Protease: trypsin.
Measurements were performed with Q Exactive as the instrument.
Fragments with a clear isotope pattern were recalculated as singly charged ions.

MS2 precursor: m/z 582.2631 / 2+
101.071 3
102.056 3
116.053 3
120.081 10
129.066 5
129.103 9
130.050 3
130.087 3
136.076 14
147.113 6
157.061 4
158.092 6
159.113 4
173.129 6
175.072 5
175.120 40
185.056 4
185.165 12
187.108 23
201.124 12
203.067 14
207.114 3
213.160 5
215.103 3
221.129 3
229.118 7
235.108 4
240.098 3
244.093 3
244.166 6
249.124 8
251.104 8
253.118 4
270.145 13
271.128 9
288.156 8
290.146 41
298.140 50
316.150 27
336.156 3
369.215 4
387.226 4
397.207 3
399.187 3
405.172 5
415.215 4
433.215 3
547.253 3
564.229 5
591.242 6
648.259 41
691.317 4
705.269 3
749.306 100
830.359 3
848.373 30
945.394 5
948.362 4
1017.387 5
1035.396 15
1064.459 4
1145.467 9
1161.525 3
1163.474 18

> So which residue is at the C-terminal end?
Arginine, symbol R.

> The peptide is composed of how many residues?
Peptide length = 11 residues.

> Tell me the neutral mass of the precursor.
1162.512 Da, obtained as 2 × (m/z − 1.00728).

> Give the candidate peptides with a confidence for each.
N[Deamidated]SLVTGGEDDR
Confidence in the match: 99%

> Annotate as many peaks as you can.
ion	m/z
y1+	175.120
y2+	290.146
y3+	405.172
y5+	591.242
y6+	648.259
y7+	749.306
y8+	848.373
b2+	203.067
b3+	316.150
b4+	415.215
y1-NH3+	158.092
y8-H2O+	830.359
b2-H2O+	185.056
b3-H2O+	298.140
b4-H2O+	397.207
a2+	175.072
a3+	288.156
a4+	387.226
internal SL-CO	173.129
internal LV-CO	185.165
internal SL	201.124
internal LV	213.160
internal GGE	244.093
immonium E	102.056

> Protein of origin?
Cohesin subunit SA-1 (STAG1, Q8WVM7), residues 1050 to 1060.